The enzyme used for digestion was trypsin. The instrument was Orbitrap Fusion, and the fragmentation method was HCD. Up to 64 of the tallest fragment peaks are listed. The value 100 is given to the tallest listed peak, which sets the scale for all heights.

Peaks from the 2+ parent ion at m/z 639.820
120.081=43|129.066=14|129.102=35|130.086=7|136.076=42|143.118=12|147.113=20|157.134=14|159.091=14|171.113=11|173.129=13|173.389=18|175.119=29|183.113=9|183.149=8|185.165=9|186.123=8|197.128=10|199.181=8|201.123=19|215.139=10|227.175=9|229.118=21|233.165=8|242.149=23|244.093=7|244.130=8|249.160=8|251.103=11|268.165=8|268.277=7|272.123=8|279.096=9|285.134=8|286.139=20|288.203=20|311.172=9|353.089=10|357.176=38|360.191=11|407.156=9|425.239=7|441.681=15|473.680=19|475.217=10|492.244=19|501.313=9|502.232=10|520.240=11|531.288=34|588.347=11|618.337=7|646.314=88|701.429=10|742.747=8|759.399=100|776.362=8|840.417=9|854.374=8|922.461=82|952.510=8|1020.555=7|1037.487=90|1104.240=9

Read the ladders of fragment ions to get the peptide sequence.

At charge 2+, a precursor m/z of 639.820 gives a neutral mass of 1277.625 Da.

y ions in order from the C-terminus, measured from water plus a proton (19.018):
y1 175.119: +156.101 = R
y2 288.203: +113.084 = L/I
y4 531.288: +243.085 = a mass that would fit D + Q, or E + N, or G + W
y5 646.314: +115.026 = D
y6 759.399: +113.085 = L/I
y7 922.461: +163.062 = Y
y8 1037.487: +115.026 = D
Whole peptide (MH+) minus the last y ion: 241.15 = a mass that would fit L/I + Q

b series (read from the N-terminus; start 1.007, a proton):
b ion 129.066: +128.059 = a mass that would fit Q, or A + G
b ion 242.149: +113.083 = L/I
b ion 357.176: +115.027 = D
b ion 520.240: +163.064 = Y

Partial sequence: {128.059}LDYLD{243.085}LR. L stands for leucine or isoleucine, which have the same mass.

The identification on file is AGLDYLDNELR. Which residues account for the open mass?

- AG: calculated 128.059, observed 128.059
- NE: calculated 243.086, observed 243.085
Whole peptide: calculated 1277.625 Da, measured 1277.625.

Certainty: high, 99%
Ion assignments:
* 129.066 = b2
* 136.076 = Y immonium
* 143.118 = GL-28 internal
* 171.113 = GL internal
* 175.119 = y1
* 201.123 = LD-28 internal
* 229.118 = LD internal
* 242.149 = b3
* 244.093 = NE internal
* 251.103 = DY-28 internal
* 279.096 = DY internal
* 286.139 = GLD internal
* 288.203 = y2
* 357.176 = b4
* 492.244 = a5
* 502.232 = b5-18
* 520.240 = b5
* 531.288 = y4
* 646.314 = y5
* 759.399 = y6
* 922.461 = y7
* 1037.487 = y8